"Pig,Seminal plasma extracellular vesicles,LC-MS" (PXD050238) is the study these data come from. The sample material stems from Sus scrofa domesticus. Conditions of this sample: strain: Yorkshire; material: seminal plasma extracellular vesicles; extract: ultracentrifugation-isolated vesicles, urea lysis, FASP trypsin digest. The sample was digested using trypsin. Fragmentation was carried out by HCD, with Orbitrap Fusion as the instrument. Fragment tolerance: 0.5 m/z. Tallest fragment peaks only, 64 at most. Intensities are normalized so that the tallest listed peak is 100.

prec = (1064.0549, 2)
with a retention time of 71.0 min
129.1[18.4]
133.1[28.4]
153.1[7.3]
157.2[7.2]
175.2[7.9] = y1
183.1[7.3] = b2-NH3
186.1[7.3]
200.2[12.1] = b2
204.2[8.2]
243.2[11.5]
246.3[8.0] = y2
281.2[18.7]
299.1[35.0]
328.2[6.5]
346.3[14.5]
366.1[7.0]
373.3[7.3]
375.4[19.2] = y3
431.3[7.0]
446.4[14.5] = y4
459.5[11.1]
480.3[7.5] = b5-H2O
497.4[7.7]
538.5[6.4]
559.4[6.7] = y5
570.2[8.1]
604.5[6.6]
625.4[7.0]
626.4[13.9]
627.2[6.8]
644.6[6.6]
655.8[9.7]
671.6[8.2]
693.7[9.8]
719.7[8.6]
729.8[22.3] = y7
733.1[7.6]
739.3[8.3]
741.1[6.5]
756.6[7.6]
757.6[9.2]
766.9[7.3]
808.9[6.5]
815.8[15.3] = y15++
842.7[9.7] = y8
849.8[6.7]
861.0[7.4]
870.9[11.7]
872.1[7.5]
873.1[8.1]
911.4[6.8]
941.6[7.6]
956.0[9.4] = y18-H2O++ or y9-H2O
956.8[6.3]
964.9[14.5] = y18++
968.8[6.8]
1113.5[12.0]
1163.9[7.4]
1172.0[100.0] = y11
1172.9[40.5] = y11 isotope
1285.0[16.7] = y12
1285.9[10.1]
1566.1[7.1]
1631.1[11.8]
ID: AQPSNPTM[Oxidation]LPTMIGLLAEAR (confident, 99%)
Precursor mass error: +4.2 ppm; Bond coverage: 11 of 19; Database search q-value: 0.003; Measured neutral mass: 2126.095 Da